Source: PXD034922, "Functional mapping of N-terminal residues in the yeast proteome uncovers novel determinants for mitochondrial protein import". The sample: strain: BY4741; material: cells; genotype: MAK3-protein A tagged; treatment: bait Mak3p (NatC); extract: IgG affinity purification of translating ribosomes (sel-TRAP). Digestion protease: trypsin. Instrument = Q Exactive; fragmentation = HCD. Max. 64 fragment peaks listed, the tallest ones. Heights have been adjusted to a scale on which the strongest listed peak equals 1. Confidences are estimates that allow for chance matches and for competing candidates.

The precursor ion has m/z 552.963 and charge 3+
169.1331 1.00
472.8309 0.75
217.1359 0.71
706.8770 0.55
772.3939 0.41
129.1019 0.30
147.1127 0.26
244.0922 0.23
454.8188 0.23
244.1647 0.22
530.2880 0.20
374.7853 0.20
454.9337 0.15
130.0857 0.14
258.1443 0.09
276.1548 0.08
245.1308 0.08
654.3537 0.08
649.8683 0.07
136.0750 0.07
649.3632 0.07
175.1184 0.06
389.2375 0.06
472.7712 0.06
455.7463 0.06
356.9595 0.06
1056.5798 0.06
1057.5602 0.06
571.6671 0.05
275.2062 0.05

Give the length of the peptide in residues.
Residues: 14.

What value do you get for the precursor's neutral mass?
It comes to 1655.867 Da, via (m/z − 1.00728) × 3.

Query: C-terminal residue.
Lysine, written K.

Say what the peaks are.
ion	m/z
y1	147.1127
y2	276.1548
y3	389.2375
y9	1056.5798
y11++	649.3632
y12++	706.8770
y13++	772.3939
b2	245.1308
y1-H2O	129.1019
y1-NH3	130.0857
y2-H2O	258.1443
a2	217.1359
y11++ isotope	649.8683

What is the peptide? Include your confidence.
LMDQINSRPNVLEK
Est. probability: 99%

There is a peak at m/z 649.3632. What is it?
m/z 649.3632 is identified as y11++, representing the last 11 residues (QINSRPNVLEK), charge 2+.

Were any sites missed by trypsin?
Zero missed sites.

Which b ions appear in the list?
b2.